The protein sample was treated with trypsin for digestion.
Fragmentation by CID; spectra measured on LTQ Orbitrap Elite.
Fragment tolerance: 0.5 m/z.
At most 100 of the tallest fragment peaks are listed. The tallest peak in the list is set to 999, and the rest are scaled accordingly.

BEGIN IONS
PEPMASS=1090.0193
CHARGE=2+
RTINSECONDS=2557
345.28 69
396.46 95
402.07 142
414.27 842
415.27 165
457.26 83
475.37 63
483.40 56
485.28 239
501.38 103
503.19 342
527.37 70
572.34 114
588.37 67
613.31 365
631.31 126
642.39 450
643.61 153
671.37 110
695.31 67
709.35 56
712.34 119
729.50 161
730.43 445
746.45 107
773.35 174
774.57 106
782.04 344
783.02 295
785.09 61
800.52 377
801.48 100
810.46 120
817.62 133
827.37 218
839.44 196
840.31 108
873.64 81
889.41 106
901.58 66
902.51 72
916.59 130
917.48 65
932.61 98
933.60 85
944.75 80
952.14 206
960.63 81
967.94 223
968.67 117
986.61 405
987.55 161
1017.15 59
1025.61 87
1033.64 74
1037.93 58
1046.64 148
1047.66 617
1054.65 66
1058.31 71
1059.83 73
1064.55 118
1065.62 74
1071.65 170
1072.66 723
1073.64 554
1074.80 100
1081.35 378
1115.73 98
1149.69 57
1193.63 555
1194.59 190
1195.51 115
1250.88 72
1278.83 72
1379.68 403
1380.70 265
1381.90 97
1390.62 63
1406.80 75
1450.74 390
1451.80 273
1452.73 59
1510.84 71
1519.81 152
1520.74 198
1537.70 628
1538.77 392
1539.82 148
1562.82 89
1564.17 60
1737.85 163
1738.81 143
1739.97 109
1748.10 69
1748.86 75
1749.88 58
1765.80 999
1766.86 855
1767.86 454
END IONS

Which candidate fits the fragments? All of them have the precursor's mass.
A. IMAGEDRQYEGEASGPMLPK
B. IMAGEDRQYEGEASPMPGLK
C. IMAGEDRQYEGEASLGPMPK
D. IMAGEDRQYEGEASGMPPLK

IMAGEDRQYEGEASPMPGLK (B). Tally of matched b and y ions: 23 for A, 26 for B, 24 for C and 23 for D.

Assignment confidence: very strong, 99%
Assigned peaks: y4 414.27 | y6 642.39 | y7 729.50 | y8 800.52 | y10 986.61 | y11 1115.73 | y12 1278.83 | y13 1406.80 | y14 1562.82 | y14²⁺ 782.04 | y15²⁺ 839.44 | y17²⁺ 932.61 | y18²⁺ 967.94 | y19²⁺ 1033.64 | b7 773.35 | b8 901.58 | b9 1064.55 | b10 1193.63 | b12 1379.68 | b13 1450.74 | b14 1537.70 | b16 1765.80 | b18²⁺ 960.63 | b19²⁺ 1017.15 | y5-H2O 527.37 | b9-H2O 1046.64 | b14-H2O 1519.81 | b14-NH3 1520.74 | a4 345.28 | a16 1737.85 | p-H2O²⁺ 1081.35 | y4 isotope 415.27 | y8 isotope 801.48 | y10 isotope 987.55 | b9 isotope 1065.62 | b10 isotope 1194.59 | b12 isotope 1380.70 | b13 isotope 1451.80 | b14 isotope 1538.77 | b16 isotope 1766.86